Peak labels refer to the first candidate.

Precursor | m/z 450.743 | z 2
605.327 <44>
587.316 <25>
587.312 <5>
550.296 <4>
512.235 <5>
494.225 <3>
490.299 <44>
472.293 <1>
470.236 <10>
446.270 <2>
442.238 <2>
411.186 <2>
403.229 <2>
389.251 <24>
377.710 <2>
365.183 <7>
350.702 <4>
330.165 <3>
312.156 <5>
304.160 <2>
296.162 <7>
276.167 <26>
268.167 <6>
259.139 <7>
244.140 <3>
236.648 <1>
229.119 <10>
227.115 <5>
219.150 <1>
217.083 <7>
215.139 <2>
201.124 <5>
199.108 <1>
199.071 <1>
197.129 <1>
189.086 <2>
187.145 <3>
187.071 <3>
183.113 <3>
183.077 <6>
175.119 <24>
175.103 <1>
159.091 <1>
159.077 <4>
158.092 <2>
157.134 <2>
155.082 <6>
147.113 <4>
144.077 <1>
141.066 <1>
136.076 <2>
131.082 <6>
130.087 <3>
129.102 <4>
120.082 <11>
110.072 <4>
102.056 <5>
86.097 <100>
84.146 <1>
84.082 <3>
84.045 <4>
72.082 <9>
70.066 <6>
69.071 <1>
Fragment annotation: 84.045: a1, 86.097: L/I immonium, 155.082: a2, 158.092: y1-17, 175.119: y1, 183.077: b2, 187.145: TL-28 internal, 189.086: DT-28 internal, 197.129: TL-18 internal, 199.071: DT-18 internal, 201.124: LD-28 internal, 215.139: TL internal, 217.083: DT internal, 229.119: LD internal, 236.648: y4-18^2+, 259.139: y2-17, 268.167: a3, 276.167: y2, 296.162: b3, 312.156: LDT-18 internal, 330.165: LDT internal, 350.702: y6-18^2+, 389.251: y3, 411.186: b4, 472.293: y4-18, 490.299: y4, 494.225: b5-18, 512.235: b5, 587.316: y5-18, 605.327: y5
Candidates:
1. [-17.0265]-QALDTLTR (0.99)
Monoisotopic mass: 899.4712 Da | Bonds covered: 6 of 7 | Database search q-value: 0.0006 | Protein: Elongation factor 3 (SMACR_03040, A0A8S8ZNZ7) | Residues: 318-325 | Stretches of unproven order: Q1-A2

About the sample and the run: Sampled organism(s): Sordaria macrospora. Conditions of this sample: material: mycelium; medium: Sordaria Westergaard's medium with 50 nM biotin and 40 mg/L arginine; time: 4 days growth; treatment: biotin boost 10 µM, 30 min; extract: biotin affinity purification (Strep-Tactin). The protease used was trypsin. For these measurements the instrument was Q Exactive HF. Peaks come from MaxQuant's processed lists, in which most multiply charged fragments are given as 1+.